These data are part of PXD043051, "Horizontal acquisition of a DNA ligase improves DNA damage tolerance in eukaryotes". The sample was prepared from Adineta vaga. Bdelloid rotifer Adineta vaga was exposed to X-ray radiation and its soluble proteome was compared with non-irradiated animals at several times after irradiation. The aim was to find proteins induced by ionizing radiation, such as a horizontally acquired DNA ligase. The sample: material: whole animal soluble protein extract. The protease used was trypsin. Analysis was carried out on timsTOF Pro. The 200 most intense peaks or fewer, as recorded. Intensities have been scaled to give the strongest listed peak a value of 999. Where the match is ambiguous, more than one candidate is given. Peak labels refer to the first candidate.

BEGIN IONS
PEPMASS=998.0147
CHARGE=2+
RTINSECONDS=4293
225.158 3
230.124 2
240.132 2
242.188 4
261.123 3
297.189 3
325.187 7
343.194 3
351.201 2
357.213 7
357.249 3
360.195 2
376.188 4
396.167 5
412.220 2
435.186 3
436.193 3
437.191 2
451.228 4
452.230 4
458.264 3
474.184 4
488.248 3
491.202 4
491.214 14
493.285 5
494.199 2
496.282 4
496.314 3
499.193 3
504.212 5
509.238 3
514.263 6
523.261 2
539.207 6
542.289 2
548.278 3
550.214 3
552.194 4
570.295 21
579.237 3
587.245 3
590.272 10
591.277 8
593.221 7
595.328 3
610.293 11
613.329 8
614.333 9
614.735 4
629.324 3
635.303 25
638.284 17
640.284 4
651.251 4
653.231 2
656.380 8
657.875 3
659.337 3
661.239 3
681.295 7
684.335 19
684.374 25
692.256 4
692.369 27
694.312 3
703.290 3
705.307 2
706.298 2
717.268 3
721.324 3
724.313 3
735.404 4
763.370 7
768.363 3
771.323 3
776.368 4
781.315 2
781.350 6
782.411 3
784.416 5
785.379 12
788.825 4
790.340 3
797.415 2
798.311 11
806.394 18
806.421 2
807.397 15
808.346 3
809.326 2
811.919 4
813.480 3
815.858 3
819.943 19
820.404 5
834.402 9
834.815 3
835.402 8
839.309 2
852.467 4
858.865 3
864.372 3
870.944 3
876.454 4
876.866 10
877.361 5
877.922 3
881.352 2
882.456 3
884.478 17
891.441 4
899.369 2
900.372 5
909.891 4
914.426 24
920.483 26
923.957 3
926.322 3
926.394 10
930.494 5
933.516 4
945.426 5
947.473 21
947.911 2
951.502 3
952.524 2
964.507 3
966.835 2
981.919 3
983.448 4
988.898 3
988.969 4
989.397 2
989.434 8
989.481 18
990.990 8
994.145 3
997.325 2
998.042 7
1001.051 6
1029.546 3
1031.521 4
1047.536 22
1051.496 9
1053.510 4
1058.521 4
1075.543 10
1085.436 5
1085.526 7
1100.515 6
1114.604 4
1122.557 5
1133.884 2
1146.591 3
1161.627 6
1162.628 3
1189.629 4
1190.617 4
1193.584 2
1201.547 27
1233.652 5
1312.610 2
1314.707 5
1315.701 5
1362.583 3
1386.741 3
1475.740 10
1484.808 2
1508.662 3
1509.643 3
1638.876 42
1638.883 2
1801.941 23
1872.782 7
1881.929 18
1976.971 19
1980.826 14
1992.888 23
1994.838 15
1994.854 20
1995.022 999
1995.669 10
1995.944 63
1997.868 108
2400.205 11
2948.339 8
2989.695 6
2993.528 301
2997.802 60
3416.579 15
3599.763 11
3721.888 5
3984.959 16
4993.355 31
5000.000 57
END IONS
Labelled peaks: 451.23 y3 +FER | 692.37 y5 +QI | 920.48 y7 +LD | 1161.63 y9 +LQ | 1475.74 y12 +DQA | 1881.93 y15 +KDY | 242.19 b2 +IK | 357.21 b3 +D | 635.30 b5 +YD | 763.37 b6 +Q | 834.40 b7 +A | 947.47 b8 +L | 1075.54 b9 +Q | 1031.52 y8-NH3 | 225.16 b2-NH3 | 1058.52 b9-NH3 | 1995.02 precursor | 835.40 b7 M+1 | 1162.63 y9 M+1
Possible sequences: {"IKDYDQALQLDQIFER": "90%"}
PTMs: none; Monoisotopic mass: 1994.0109 Da; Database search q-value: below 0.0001; Measured neutral mass: 1994.015 Da